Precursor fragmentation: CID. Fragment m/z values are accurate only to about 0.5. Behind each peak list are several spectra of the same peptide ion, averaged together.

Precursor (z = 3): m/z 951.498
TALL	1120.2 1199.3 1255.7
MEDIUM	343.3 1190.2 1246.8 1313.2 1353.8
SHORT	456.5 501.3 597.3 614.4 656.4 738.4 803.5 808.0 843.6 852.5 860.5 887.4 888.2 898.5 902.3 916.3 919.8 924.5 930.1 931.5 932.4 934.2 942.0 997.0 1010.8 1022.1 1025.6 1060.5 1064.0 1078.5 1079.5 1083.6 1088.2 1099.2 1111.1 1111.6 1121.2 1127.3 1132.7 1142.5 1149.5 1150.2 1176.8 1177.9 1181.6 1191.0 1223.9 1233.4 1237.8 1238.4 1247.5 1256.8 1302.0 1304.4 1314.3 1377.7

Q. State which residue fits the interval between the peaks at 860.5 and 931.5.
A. It works out to 71.0, which fits alanine (A) (residue mass 71.0).

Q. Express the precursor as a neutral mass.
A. The expression (m/z − 1.00728) × 3 evaluates to 2851.472 Da.

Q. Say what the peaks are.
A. {"y3": 343.3, "y7": 803.5, "y8": 860.5, "y9": 931.5, "y10": 1078.5, "y23 2+": 1120.2, "y24 2+": 1176.8, "y25 2+": 1233.4, "y26 2+": 1313.2, "b5": 614.4, "b18 2+": 888.2, "b20 2+": 997.0, "b21 2+": 1025.6, "b22 2+": 1099.2, "b24 2+": 1199.3, "b25 2+": 1255.7, "b27 2+": 1353.8, "y10-H2O": 1060.5, "b5-NH3": 597.3, "b24-H2O 2+": 1190.2, "b25-H2O 2+ or b12-NH3": 1246.8, "y10 isotope": 1079.5}

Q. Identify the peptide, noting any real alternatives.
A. NIC(+57.02)LIPVSAHGTNPASAAM(+15.99)AGFTVIPVK - 99%